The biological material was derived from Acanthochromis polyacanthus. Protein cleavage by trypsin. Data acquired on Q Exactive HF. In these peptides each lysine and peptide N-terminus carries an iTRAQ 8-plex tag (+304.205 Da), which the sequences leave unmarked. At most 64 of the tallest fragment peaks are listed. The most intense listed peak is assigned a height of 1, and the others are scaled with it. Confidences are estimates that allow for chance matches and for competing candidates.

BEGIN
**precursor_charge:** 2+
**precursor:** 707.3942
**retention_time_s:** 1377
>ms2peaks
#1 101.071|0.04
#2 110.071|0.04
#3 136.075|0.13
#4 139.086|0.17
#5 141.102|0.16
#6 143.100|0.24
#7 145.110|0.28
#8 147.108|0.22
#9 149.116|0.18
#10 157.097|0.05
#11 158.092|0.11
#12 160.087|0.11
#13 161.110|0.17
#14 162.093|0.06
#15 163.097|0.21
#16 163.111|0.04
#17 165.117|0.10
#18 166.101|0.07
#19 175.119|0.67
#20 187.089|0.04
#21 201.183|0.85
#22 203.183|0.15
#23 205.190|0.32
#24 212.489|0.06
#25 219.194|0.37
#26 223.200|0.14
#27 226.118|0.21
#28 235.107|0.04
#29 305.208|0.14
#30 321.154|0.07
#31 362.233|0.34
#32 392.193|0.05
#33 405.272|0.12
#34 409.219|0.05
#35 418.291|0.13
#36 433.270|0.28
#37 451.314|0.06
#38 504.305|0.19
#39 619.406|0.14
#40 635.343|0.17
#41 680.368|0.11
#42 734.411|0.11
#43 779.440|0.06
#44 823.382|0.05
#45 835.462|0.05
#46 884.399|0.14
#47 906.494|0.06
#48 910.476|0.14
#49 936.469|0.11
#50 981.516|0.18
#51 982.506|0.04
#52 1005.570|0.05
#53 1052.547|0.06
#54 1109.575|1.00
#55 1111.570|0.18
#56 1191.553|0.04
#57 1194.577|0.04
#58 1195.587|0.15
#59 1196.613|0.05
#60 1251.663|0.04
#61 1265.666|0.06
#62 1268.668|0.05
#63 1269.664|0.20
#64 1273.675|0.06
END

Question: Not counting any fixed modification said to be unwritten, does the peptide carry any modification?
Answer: No reportable modification.

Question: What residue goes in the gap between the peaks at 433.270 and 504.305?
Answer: Peak-to-peak difference 71.035; matches alanine (A), residue mass 71.037.

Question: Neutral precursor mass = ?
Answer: 1412.774 Da, which is the difference m/z − 1.00728 multiplied by 2.

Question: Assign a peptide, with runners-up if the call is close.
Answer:
1. GAAMVTAVAYR, firm

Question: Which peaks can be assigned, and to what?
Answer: y1 at 175.119, y3 at 409.219, y6 at 680.368, y7 at 779.440, y8 at 910.476, y9 at 981.516, y10 at 1052.547, b1 at 362.233, b2 at 433.270, b3 at 504.305, b4 at 635.343, b5 at 734.411, b6 at 835.462, b7 at 906.494, b8 at 1005.570, y1-NH3 at 158.092, y2-NH3 at 321.154, y3-NH3 at 392.193, a2 at 405.272, imm(Y) at 136.075